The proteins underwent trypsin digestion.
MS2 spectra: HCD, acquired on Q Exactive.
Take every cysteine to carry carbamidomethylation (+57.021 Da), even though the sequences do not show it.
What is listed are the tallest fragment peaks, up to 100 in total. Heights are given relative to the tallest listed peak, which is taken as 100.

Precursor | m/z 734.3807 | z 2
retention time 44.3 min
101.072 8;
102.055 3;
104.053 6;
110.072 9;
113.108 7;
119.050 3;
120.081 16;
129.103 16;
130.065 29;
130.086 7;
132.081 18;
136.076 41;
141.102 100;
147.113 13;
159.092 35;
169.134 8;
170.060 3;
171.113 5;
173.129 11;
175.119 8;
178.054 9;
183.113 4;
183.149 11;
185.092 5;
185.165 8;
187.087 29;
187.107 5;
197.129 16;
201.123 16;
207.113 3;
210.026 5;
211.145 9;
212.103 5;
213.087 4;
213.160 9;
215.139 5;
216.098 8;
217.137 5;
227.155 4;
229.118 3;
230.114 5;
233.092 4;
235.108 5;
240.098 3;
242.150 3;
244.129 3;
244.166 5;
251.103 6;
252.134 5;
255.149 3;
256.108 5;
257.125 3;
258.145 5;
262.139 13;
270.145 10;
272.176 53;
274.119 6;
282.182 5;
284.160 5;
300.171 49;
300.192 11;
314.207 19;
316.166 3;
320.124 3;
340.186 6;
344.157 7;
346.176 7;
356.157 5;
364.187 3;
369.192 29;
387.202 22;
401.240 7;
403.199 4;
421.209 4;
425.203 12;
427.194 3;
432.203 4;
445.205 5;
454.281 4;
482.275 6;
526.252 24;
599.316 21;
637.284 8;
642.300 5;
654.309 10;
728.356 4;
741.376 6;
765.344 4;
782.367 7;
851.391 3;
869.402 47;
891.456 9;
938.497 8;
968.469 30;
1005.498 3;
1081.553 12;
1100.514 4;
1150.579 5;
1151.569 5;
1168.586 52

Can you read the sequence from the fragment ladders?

Converting the precursor at m/z 734.3807 (2+) to neutral mass gives 1466.747 Da.

y series, reading in from the C-terminus, initial value water plus a proton (19.018):
y1 147.113: +128.095 = K
y2 262.139: +115.026 = D
y3 425.203: +163.064 = Y
y4 526.252: +101.049 = T
y5 654.309: +128.057 = Q
y6 782.367: +128.058 = Q
y7 869.402: +87.035 = S
y8 968.469: +99.067 = V
y9 1081.553: +113.084 = L/I
y10 1168.586: +87.033 = S
Remaining mass between the last y ion and MH+: 299.17 = maybe L/I + W; order not shown

b ladder, read from the N-terminal end, beginning with a proton (1.007):
b2 300.171: +299.164 = maybe L/I + W; order not shown
b3 387.202: +87.031 = S

So far the sequence reads <299.164>SLVSQQTYDK, with masses in place of the unread parts. I and L are not distinguished.

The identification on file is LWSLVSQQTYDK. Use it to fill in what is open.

- LW: calculated 299.163, observed 299.164
The whole peptide comes to 1466.741 Da, against 1466.747 measured.

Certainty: 99%
Labelled peaks: {"147.113": "y1", "262.139": "y2", "425.203": "y3", "526.252": "y4", "654.309": "y5", "782.367": "y6", "869.402": "y7", "968.469": "y8", "1081.553": "y9", "1168.586": "y10", "300.171": "b2", "387.202": "b3", "129.103": "y1-H2O", "130.086": "y1-NH3", "244.129": "y2-H2O", "637.284": "y5-NH3", "765.344": "y6-NH3", "851.391": "y7-H2O", "1150.579": "y10-H2O", "369.192": "b3-H2O", "482.275": "b4-H2O", "272.176": "a2", "173.129": "int. SL-CO", "183.113": "int. SL-H2O", "185.165": "int. LV-CO", "187.107": "int. VS", "201.123": "int. SL", "212.103": "int. QT-H2O", "213.160": "int. LV", "216.098": "int. SQ", "230.114": "int. QT", "256.108": "int. WS-H2O", "257.125": "int. QQ", "274.119": "int. WS", "282.182": "int. SLV-H2O", "300.192": "int. SLV", "344.157": "int. SQQ", "445.205": "int. SQQT", "101.072": "Imm-Q", "136.076": "Imm-Y", "159.092": "Imm-W"}